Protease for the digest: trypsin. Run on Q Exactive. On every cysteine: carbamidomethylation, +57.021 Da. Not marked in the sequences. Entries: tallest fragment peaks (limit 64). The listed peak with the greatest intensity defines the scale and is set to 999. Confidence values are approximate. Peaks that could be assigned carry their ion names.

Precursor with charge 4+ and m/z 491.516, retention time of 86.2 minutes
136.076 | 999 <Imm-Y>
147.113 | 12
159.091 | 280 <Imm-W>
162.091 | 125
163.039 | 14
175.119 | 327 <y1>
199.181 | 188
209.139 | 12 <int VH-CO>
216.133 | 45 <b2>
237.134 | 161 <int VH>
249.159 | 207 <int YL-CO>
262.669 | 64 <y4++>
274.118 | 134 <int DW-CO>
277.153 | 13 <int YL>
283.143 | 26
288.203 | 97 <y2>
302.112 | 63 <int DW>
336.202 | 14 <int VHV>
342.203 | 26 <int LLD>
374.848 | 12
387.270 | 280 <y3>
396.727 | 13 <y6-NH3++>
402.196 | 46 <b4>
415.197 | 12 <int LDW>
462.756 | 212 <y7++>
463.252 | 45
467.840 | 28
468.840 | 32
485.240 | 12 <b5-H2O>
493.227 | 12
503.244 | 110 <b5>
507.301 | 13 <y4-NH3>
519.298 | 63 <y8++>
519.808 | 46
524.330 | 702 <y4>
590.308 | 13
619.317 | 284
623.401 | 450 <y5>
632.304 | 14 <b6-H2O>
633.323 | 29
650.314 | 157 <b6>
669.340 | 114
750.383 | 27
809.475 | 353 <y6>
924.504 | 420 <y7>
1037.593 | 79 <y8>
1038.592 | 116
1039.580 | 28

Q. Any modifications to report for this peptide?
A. None.

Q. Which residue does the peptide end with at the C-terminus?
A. R = arginine.

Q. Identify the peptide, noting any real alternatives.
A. SKADTFYLLDWVHVLR
Probability correct: 99%

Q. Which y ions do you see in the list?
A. y1, y2, y3, y4, y5, y6, y7 and y8.

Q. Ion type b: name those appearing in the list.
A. b2, b4, b5 and b6.

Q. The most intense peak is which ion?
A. m/z 136.076 is Imm-Y: the immonium ion of tyrosine.

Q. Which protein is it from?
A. Probable leucine-rich repeat receptor-like serine/threonine-protein kinase At3g14840 (LRR-RLK, C0LGN2), residues 878 to 893 (shared; other genes: 4).